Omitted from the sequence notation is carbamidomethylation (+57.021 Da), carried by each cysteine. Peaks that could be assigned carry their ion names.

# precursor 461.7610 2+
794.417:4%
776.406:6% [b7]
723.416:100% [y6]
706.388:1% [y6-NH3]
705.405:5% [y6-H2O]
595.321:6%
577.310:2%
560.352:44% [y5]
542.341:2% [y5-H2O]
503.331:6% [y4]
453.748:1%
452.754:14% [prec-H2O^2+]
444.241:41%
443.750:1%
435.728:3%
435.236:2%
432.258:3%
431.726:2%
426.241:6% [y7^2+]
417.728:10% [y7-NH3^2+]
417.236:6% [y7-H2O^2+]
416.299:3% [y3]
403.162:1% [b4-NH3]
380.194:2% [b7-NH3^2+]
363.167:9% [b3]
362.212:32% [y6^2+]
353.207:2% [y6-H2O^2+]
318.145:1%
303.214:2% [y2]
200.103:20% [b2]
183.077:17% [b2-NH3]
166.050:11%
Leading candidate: AQYGSLRK
Probability: 99%
Lower-ranked matches: nothing close
PTMs: none
Formula: C40H67N13O12
Mass error: +4.6 ppm
Matched intensity: 79%
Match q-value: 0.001
Precursor neutral mass: 921.507 Da

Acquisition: Protease used: trypsin. Instrument: LTQ Orbitrap, CID.